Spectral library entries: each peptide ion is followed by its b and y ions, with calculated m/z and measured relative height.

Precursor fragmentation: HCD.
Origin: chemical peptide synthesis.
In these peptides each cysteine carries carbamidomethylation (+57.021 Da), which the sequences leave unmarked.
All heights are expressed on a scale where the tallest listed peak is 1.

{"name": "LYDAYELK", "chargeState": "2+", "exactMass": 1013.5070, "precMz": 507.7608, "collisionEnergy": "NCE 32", "mass_to_charge": [147.113, 260.197, 277.155, 389.239, 392.182, 463.219, 552.303, 623.340, 738.367, 755.325, 901.430], "rel": [0.081, 0.250, 0.105, 0.072, 0.052, 0.015, 0.130, 0.242, 1.000, 0.017, 0.501], "assignment": ["y1+", "y2+", "b2+", "y3+", "b3+", "b4+", "y4+", "y5+", "y6+", "b6+", "y7+"]}

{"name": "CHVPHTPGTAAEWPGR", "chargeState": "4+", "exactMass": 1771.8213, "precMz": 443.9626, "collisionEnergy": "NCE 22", "mass_to_charge": [165.100, 175.119, 232.140, 258.140, 298.097, 329.193, 397.165, 494.218, 494.227, 515.273, 529.745, 565.264, 629.785, 644.315, 715.352, 722.825], "rel": [0.236, 0.070, 0.075, 0.086, 0.073, 1.000, 0.063, 0.090, 0.090, 0.365, 0.378, 0.601, 0.953, 0.115, 0.034, 0.025], "assignment": ["y3++", "y1+", "y2+", "y4++", "b2+", "y3+", "b3+", "b4+", "b9++", "y4+", "b10++", "b11++", "b12++", "y5+", "y6+", "b13++"]}

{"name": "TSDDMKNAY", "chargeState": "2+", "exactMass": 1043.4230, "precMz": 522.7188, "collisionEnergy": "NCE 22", "mass_to_charge": [182.081, 189.087, 253.118, 304.114, 396.663, 419.141, 428.679, 432.182, 472.195, 495.256, 550.181, 626.297, 678.276, 741.324, 792.319, 856.351, 863.356, 943.383], "rel": [1.000, 0.575, 0.123, 0.096, 0.055, 0.078, 0.034, 0.207, 0.087, 0.132, 0.063, 0.170, 0.108, 0.213, 0.180, 0.893, 0.792, 0.191], "assignment": ["y1+", "b2+", "y2+", "b3+", "b7++", "b4+", "y7++", "b8++", "y8++", "y4+", "b5+", "y5+", "b6+", "y6+", "b7+", "y7+", "b8+", "y8+"]}

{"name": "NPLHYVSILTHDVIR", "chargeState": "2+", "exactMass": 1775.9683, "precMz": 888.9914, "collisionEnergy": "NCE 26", "mass_to_charge": [175.119, 288.203, 325.187, 462.246, 625.309, 724.378, 726.902, 740.405, 783.444, 831.970, 853.489, 1053.605, 1152.674, 1315.737, 1452.796], "rel": [0.226, 0.231, 0.487, 0.469, 0.282, 0.403, 1.000, 0.286, 0.472, 0.371, 0.335, 0.736, 0.651, 0.688, 0.625], "assignment": ["y1+", "y2+", "b3+", "b4+", "b5+", "b6+", "y12++", "y6+", "y13++", "y14++", "y7+", "y9+", "y10+", "y11+", "y12+"]}

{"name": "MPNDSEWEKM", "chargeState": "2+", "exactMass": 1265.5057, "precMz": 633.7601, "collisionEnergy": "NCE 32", "mass_to_charge": [150.058, 278.153, 407.196, 568.240, 593.275, 809.350, 860.324, 924.377, 989.367, 1038.420, 1135.472], "rel": [0.153, 0.958, 0.195, 1.000, 0.278, 0.225, 0.152, 0.330, 0.176, 0.523, 0.447], "assignment": ["y1+", "y2+", "y3+", "y9++", "y4+", "y6+", "b7+", "y7+", "b8+", "y8+", "y9+"]}

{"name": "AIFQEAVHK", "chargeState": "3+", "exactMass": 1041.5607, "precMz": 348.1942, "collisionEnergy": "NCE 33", "mass_to_charge": [142.589, 147.113, 185.128, 227.642, 284.172, 332.197, 356.193, 383.240, 429.727, 454.277, 583.320, 711.378, 858.447], "rel": [0.008, 0.280, 0.156, 0.029, 1.000, 0.015, 0.022, 0.193, 0.032, 0.231, 0.352, 0.113, 0.043], "assignment": ["y2++", "y1+", "b2+", "y4++", "y2+", "b3+", "y6++", "y3+", "y7++", "y4+", "y5+", "y6+", "y7+"]}

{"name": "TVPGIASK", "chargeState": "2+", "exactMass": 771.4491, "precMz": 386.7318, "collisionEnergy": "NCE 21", "mass_to_charge": [147.113, 201.123, 234.145, 286.674, 305.182, 336.208, 418.266, 475.287, 572.340], "rel": [0.008, 0.334, 0.006, 0.892, 0.020, 0.004, 0.009, 0.027, 1.000], "assignment": ["y1+", "b2+", "y2+", "y6++", "y3+", "y7++", "y4+", "y5+", "y6+"]}

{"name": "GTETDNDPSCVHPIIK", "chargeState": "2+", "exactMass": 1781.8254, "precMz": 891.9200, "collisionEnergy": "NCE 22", "mass_to_charge": [147.113, 260.197, 389.167, 470.334, 504.194, 525.792, 607.393, 618.237, 640.327, 697.840, 706.461, 733.263, 748.364, 812.885, 818.867, 1050.576, 1165.603, 1176.447, 1279.646, 1313.506, 1394.673, 1495.721, 1636.727], "rel": [0.083, 0.075, 0.041, 0.556, 0.048, 0.032, 0.160, 0.040, 0.094, 0.081, 0.029, 0.468, 0.304, 0.146, 0.131, 1.000, 0.160, 0.076, 0.172, 0.417, 0.070, 0.036, 0.043], "assignment": ["y1+", "y2+", "b4+", "y4+", "b5+", "y9++", "y5+", "b6+", "y11++", "y12++", "y6+", "b7+", "y13++", "y14++", "b15++", "y9+", "y10+", "b11+", "y11+", "b12+", "y12+", "y13+", "b15+"]}

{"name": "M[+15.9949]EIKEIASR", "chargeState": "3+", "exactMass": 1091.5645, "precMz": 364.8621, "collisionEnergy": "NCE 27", "mass_to_charge": [167.098, 175.119, 223.640, 259.636, 262.151, 277.085, 324.157, 333.188, 352.208, 390.169, 408.751, 446.272, 473.272, 518.264, 575.315, 647.307, 703.410], "rel": [0.030, 0.230, 0.031, 0.009, 0.360, 0.057, 0.036, 1.000, 0.102, 0.071, 0.052, 0.313, 0.024, 0.009, 0.240, 0.057, 0.046], "assignment": ["y3++", "y1+", "y4++", "b4++", "y2+", "b2+", "b5++", "y3+", "y6++", "b3+", "y7++", "y4+", "y8++", "b4+", "y5+", "b5+", "y6+"]}

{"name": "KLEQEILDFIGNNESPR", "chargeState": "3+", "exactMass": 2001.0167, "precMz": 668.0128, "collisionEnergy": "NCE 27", "mass_to_charge": [175.119, 242.186, 272.172, 301.648, 314.669, 358.670, 359.204, 371.229, 387.180, 427.753, 443.723, 485.266, 488.246, 499.287, 517.257, 558.800, 602.289, 615.342, 628.330, 643.853, 700.875, 716.332, 741.414, 757.896, 773.354, 822.417, 854.498, 886.438, 969.525, 1033.506, 1116.594, 1148.533, 1229.678, 1261.617, 1286.699], "rel": [0.025, 0.013, 0.098, 0.010, 0.004, 0.018, 0.140, 0.024, 0.028, 0.031, 0.091, 0.100, 0.093, 0.017, 0.027, 0.052, 0.098, 0.011, 0.080, 0.007, 0.007, 0.156, 0.187, 0.019, 1.000, 0.019, 0.073, 0.139, 0.338, 0.035, 0.295, 0.029, 0.037, 0.005, 0.009], "assignment": ["y1+", "b2+", "y2+", "y5++", "b5++", "y6++", "y3+", "b3+", "y7++", "b7++", "y8++", "b8++", "y4+", "b4+", "y9++", "b9++", "y5+", "b10++", "b5+", "b11++", "b12++", "y6+", "b6+", "b13++", "y7+", "b14++", "b7+", "y8+", "b8+", "y9+", "b9+", "y10+", "b10+", "y11+", "b11+"]}

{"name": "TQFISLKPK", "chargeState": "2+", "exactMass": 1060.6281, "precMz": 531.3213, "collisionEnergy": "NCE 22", "mass_to_charge": [147.113, 230.114, 244.166, 372.261, 377.182, 416.768, 480.797, 485.345, 490.266, 572.377, 577.298, 685.461, 690.382, 818.477, 832.529, 915.530], "rel": [0.009, 0.745, 0.131, 0.052, 0.234, 0.042, 0.067, 0.039, 0.068, 0.251, 0.025, 0.295, 0.034, 0.014, 1.000, 0.008], "assignment": ["y1+", "b2+", "y2+", "y3+", "b3+", "y7++", "y8++", "y4+", "b4+", "y5+", "b5+", "y6+", "b6+", "b7+", "y7+", "b8+"]}